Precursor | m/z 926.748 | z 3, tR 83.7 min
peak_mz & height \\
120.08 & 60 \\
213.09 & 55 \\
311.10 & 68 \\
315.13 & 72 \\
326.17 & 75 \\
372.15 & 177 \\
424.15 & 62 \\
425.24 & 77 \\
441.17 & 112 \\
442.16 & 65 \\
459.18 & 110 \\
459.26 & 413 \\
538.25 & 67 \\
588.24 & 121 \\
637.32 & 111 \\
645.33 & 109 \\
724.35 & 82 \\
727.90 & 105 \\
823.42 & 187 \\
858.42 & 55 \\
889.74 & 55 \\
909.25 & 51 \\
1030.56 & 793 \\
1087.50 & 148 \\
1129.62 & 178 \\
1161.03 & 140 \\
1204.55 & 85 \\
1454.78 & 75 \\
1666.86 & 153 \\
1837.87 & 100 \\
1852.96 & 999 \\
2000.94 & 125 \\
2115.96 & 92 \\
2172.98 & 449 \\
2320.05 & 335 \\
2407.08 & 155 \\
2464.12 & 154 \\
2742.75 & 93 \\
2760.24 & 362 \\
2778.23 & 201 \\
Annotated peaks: 120.08 [imm F], 315.13 [b3], 372.15 [b4], 441.17 [b5-H2O], 442.16 [b5-NH3], 459.18 [b5], 459.26 [y4], 588.24 [b6-H2O], 645.33 [y5], 1837.87 [y15], 2000.94 [y16], 2115.96 [y17], 2172.98 [y18], 2320.05 [y19], 2407.08 [y20], 2464.12 [y21], 2778.23 [p]
Suggested sequence: (ac)-ASNGSFGDYTATNLDREEYWPSQK [good, 90%]
Molecular formula: C121H172N32O44
Cleavages seen: 9 of 23
Measured neutral mass: 2777.222 Da

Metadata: Proteolysis was carried out with trypsin. Instrument: TripleTOF 5600.